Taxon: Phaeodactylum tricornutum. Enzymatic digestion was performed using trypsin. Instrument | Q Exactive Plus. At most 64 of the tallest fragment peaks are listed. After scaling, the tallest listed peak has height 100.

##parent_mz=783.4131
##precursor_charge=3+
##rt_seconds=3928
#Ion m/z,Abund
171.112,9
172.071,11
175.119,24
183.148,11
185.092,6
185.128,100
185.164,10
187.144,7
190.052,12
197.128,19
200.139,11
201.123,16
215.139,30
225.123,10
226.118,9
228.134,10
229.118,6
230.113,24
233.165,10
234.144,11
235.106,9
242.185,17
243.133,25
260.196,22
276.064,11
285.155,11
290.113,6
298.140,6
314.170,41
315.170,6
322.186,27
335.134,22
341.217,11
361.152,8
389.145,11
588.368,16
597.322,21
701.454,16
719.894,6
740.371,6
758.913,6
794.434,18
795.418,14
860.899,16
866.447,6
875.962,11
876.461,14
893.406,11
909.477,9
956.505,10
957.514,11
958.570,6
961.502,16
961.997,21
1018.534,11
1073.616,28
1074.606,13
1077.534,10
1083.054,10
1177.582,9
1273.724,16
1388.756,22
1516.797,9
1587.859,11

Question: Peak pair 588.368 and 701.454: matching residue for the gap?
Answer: The gap equals 113.086 and corresponds to leucine or isoleucine (L/I), which has a residue mass of 113.084.

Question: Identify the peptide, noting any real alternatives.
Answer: ALELGNYAQDSIDEKLTQVLK
How sure: 99%

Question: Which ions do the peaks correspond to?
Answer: 185.128: b2, 242.185: y2-H2O, 260.196: y2, 285.155: internal LGN, 314.170: b3, 335.134: internal GNY, 341.217: internal QVL, 588.368: y5, 701.454: y6, 758.913: y13 2+, 794.434: y14 2+, 875.962: y15 2+, 876.461: y15 2+ M+1, 961.502: y17 2+, 961.997: y17 2+ M+1, 1073.616: y9, 1273.724: y11, 1388.756: y12, 1587.859: y14

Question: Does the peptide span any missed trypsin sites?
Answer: 1, after K15.

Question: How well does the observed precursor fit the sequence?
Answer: We calculate m/z 783.4163, so the error is -4.1 ppm.

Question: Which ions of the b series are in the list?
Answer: b2 and b3.